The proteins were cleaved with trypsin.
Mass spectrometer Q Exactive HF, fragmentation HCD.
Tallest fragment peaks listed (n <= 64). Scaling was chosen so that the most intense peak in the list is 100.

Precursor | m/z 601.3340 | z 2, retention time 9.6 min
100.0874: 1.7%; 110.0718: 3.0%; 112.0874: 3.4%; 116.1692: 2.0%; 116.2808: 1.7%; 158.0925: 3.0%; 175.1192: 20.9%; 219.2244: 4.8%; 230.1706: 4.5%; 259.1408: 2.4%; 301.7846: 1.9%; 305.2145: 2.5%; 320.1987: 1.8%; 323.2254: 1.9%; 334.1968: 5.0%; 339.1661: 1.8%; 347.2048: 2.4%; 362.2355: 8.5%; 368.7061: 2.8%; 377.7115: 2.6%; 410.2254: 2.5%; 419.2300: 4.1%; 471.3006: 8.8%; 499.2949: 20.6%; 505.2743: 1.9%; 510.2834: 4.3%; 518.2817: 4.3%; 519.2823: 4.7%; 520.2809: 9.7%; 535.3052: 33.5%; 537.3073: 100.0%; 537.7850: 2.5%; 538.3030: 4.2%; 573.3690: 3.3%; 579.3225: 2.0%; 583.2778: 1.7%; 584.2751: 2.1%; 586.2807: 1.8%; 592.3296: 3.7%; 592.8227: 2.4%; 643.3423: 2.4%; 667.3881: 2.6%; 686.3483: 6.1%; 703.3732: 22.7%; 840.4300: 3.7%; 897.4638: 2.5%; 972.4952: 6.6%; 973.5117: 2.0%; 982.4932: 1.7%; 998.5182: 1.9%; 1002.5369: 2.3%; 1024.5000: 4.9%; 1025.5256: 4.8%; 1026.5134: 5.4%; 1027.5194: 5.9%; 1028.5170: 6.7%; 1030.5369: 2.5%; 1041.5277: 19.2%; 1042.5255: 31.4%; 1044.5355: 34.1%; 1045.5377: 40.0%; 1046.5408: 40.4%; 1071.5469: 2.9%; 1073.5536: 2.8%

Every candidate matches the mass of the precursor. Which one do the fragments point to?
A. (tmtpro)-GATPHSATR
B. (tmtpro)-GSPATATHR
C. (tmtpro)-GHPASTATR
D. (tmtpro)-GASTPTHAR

The answer is C.

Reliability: 99%
Annotated peaks:
mz,ion
110.07,Imm-H
112.09,Imm-R-NH3
158.09,y1-NH3
175.12,y1
259.14,y2-NH3
305.21,intact tag
334.20,b4++
347.20,y3
362.24,b1
368.71,b5-H2O++
377.71,b5++
419.23,b6-H2O++
471.30,a2
499.29,b2
505.27,b8-H2O++
592.33,p-H2O++
592.82,p-NH3++
667.39,b4
686.35,y7-NH3
703.37,y7
840.43,y8